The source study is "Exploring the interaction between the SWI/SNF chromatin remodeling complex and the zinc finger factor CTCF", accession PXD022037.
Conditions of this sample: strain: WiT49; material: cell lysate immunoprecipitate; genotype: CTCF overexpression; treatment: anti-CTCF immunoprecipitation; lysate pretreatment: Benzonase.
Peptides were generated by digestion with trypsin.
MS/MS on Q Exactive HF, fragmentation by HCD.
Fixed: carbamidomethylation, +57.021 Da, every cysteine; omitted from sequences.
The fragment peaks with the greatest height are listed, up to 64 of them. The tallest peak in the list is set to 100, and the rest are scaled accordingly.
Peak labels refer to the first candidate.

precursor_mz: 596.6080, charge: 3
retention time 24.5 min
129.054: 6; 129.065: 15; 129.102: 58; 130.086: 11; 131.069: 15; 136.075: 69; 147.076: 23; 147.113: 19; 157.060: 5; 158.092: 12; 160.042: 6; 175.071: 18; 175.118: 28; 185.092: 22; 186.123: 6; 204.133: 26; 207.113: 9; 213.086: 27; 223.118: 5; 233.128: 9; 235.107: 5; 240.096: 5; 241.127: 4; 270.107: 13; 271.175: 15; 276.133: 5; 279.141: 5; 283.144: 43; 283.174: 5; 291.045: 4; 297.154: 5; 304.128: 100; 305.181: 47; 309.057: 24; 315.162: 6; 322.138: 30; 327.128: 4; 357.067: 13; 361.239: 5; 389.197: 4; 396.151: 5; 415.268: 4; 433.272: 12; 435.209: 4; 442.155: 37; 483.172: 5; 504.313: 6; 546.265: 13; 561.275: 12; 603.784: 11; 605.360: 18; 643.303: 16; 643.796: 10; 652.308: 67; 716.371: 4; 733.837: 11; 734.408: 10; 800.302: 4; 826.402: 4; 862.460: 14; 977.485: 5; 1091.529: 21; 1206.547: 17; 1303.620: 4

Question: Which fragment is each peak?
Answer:
y_1 147.113
y_2 204.133
y_3 305.181
y_4 433.272
y_5 504.313
y_6 605.360
y_7 734.408
y_8 862.460
y_9 977.485
y_11 1091.529
y_11(2+) 546.265
y_12 1206.547
y_12(2+) 603.784
y_13 1303.620
y_13(2+) 652.308
y_14(2+) 733.837
b_2 175.071
b_3 322.138
y_1-H2O 129.102
y_1-NH3 130.086
y_2-H2O 186.123
y_4-H2O 415.268
y_13-H2O(2+) 643.303
y_13-NH3(2+) 643.796
b_2-H2O 157.060
b_3-H2O 304.128
a_2 147.076
int PD-CO 185.092
int SF-CO 207.113
int PD 213.086
int SF 235.107
int PDG 270.107
int PDGG 327.128
int PDGGD 442.155
immonium Y 136.075

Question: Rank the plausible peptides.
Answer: SSFYPDGGDQETAKTGK
Probability correct: 99%

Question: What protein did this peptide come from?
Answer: Bcl-2-associated transcription factor 1 (BCLAF1, Q9NYF8), residues 319 to 335.